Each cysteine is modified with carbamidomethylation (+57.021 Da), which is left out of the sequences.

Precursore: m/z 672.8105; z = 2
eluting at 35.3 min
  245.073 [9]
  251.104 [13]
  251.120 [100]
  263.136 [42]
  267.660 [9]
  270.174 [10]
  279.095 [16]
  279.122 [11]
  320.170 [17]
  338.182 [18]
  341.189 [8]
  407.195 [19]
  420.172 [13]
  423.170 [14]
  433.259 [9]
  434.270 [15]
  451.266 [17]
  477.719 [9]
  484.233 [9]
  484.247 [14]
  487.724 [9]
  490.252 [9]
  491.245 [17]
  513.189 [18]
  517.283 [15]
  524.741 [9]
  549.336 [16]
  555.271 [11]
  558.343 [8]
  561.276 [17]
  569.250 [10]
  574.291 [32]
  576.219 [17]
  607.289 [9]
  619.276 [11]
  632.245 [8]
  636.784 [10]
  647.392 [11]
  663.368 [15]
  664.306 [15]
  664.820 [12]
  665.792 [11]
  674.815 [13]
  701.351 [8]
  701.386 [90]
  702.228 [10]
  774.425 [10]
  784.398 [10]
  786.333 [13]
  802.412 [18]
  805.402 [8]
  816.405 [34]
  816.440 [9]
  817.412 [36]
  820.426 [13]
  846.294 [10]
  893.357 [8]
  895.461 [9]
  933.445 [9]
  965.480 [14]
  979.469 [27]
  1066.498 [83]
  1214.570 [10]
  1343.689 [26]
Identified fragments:
491.25  y5
701.39  y7 +PI
816.41  y8 +D
979.47  y9 +Y
1066.50  y10 +S
607.29  y11++ +F
251.12  a2
555.27  internal PISADA
Putative IDs:
1. MFSYDPISADAK 99%
Modified residues: none
Chemical formula: C60H89N13O20S
Calculated mass: 1343.6068 Da
Error: -0.2 ppm
Cleavages seen: 6 of 11
Species: Caulobacter vibrioides
Observed mass: 1343.606 Da

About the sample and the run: The specimen is from Caulobacter vibrioides NA1000. Sample conditions: strain: NA1000; medium: PYE. The protein sample was treated with trypsin for digestion. The data come from timsTOF Pro.